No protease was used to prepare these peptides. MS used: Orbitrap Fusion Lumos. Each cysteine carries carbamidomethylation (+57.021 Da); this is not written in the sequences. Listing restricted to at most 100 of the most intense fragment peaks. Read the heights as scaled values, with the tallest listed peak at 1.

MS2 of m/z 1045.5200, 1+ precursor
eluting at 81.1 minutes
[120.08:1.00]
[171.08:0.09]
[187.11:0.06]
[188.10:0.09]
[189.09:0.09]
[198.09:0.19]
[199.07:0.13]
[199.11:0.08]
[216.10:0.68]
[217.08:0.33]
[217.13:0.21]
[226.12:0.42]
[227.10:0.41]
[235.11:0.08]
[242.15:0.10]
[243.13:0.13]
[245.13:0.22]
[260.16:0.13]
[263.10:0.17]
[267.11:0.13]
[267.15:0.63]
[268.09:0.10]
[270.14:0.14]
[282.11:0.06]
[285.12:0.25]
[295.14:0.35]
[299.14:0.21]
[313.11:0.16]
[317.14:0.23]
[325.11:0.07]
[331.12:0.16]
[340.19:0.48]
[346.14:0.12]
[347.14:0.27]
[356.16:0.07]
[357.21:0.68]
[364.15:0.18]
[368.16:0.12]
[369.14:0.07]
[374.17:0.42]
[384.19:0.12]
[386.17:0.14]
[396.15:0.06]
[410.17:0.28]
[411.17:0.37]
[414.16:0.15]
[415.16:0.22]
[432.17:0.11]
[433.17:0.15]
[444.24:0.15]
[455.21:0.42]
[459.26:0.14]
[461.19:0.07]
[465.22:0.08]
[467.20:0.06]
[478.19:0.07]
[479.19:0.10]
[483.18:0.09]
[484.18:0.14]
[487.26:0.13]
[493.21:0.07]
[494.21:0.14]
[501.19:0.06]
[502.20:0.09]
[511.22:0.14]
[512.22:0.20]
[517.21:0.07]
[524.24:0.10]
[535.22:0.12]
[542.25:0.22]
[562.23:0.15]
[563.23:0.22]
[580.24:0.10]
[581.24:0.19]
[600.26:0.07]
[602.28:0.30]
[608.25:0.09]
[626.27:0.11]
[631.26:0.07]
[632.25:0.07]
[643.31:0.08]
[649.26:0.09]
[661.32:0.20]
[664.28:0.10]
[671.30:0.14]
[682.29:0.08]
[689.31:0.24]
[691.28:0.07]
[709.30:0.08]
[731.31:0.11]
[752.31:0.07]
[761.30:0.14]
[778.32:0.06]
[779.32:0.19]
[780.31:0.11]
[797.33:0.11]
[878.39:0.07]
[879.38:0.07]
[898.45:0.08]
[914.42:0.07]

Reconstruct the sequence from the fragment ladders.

With m/z 1045.5200 and charge 1+, the precursor has a neutral mass of 1044.513 Da.

y ions in order from the C-terminus, measured from water plus a proton (19.018):
y2 260.16: +241.14 = a gap (could be L/I + Q, in either order)
y3 357.21: +97.05 = P
y4 444.24: +87.03 = S
y? 898.45: +454.21 = a gap, left open
Step from the final y ion to the whole peptide (MH+): 147.07 = F

With a proton (1.007) as the starting point, the b ladder from the N-terminus reads:
b2 245.13: +244.12 = a gap (could be F + P, or L/I + M, in either order)
b3 374.17: +129.04 = E
b4 487.26: +113.09 = L/I
b5 602.28: +115.02 = D
b6 689.31: +87.03 = S
b8 914.42: +225.11 = a gap (could be P + Q, in either order)
Step from the final b ion to the whole peptide (MH+ - H2O): 113.09 = L/I

The complement of y 898.45 lies 97.05 from b 245.13: P
The complement of y 260.16 lies 128.05 from b 914.42: Q

matched_peptide = FPELDSPQL; calculated_mass = 1044.513 Da. Telling L from I takes more than these masses.

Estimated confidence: 0.99
Peak identities: immonium F (120.08), a2 (217.13), y2-18 (242.15), b2 (245.13), y2 (260.16), internal PEL (340.19), y3 (357.21), b3 (374.17), y4 (444.24), internal PELD (455.21), a4 (459.26), b4 (487.26), y5-17 (542.25), b5 (602.28), a6 (661.32), b6-18 (671.30), b6 (689.31), y8 (898.45), b8 (914.42)